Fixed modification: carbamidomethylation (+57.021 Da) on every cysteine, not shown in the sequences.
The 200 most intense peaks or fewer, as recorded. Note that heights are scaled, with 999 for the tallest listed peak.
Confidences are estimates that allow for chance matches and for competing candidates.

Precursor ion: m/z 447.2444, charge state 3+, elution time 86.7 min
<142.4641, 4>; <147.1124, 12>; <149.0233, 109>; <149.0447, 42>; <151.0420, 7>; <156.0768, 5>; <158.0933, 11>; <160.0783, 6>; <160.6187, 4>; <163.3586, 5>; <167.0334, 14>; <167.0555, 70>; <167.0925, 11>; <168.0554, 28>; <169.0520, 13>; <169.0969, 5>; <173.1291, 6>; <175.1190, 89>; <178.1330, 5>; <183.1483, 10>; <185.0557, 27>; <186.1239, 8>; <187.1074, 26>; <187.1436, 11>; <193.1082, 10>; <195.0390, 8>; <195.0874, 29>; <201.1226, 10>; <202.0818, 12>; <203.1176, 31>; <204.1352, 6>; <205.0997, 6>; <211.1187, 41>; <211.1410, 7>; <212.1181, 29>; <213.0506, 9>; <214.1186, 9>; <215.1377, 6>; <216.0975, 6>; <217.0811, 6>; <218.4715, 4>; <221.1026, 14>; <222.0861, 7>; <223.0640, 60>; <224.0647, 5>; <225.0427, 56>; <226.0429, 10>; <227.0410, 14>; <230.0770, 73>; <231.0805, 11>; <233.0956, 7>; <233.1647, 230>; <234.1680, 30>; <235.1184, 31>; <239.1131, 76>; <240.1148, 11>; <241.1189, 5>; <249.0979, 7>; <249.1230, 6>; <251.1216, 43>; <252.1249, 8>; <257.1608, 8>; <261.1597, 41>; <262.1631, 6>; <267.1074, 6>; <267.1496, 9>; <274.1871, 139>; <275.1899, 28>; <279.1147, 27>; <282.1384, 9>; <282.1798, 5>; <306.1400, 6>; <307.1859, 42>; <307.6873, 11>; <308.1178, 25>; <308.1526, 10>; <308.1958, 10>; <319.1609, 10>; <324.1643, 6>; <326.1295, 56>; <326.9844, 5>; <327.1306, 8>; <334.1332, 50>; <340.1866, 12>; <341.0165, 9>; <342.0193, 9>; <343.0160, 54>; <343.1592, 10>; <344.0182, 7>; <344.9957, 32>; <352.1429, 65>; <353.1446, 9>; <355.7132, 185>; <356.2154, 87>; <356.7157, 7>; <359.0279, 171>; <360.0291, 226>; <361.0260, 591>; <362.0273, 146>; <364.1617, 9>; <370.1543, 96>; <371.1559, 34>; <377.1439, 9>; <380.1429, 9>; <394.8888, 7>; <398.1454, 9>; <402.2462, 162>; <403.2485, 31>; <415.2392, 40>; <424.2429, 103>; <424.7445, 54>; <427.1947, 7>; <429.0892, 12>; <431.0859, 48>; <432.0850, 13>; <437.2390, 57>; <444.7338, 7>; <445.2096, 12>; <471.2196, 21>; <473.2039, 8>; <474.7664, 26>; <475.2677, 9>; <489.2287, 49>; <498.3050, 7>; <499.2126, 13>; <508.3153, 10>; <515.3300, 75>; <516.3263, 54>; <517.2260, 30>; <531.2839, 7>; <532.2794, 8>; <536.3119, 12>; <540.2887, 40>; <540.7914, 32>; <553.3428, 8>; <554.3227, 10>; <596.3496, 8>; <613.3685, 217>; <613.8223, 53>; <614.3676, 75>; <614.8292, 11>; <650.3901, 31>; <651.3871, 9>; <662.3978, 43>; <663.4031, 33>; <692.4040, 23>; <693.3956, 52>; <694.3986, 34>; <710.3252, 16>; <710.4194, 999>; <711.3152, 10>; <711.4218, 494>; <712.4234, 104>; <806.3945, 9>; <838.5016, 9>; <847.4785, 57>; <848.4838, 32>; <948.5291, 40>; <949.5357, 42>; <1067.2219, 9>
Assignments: 710.4194 -> y6; 711.4218 -> y6 M+1; 233.1647 -> a2; 613.3685 -> y5; 355.7132 -> y6^2; 274.1871 -> y2; 712.4234 -> y6 M+2; 424.2429 -> y7^2; 370.1543 -> int. MTH; 175.1190 -> y1; 356.2154 -> y6^2 M+1; 239.1131 -> int. TH; 614.3676 -> y5 M+1; 352.1429 -> int. MTH-H2O; 847.4785 -> y7; 437.2390 -> int. PPLE; 424.7445 -> y7^2 M+1; 613.8223 -> y10^2; 693.3956 -> y6-NH3; 251.1216 -> int. FM-CO; 949.5357 -> y8 M+1; 307.1859 -> y5^2; 211.1187 -> int. TH-CO; 261.1597 -> b2; 415.2392 -> y7-H2O^2; 540.2887 -> y9^2; 948.5291 -> y8; 371.1559 -> int. MTH M+1; 694.3986 -> y6-NH3 M+1; 540.7914 -> y9^2 M+1; 848.4838 -> y7 M+1; 235.1184 -> int. HP; 234.1680 -> a2 M+1; 517.2260 -> int. FMTH; 275.1899 -> y2 M+1; 279.1147 -> int. FM; 474.7664 -> y8^2; 692.4040 -> y6-H2O; 221.1026 -> int. TH-H2O; 340.1866 -> int. PLE; 536.3119 -> int. PPLEV; 307.6873 -> y5^2 M+1; 240.1148 -> int. TH M+1; 158.0933 -> y1-NH3; 308.1958 -> int. PPL; 475.2677 -> y8^2 M+1; 806.3945 -> b7-H2O; 353.1446 -> int. MTH-H2O M+1; 257.1608 -> y2-NH3; 252.1249 -> int. FM-CO M+1; 356.7157 -> y6^2 M+2; 531.2839 -> y9-H2O^2; 498.3050 -> y4-H2O; 233.0956 -> int. MT; 205.0997 -> int. MT-CO; 262.1631 -> b2 M+1
Assignment: LFMTHPPLEVR
Estimated probability: 99%
PTMs: none | Precursor error: -0.3 ppm | Cleavages seen: 8 of 10 | Protein match: Protease HtpX homolog (htpX, A0A150WFF2) | Organism: Bdellovibrio bacteriovorus | Measured neutral mass: 1338.711 Da | Residues whose order the peaks leave open: P7-E9

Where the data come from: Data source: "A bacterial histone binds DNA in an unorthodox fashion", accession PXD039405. The digestion used trypsin. Peptides were fragmented with HCD.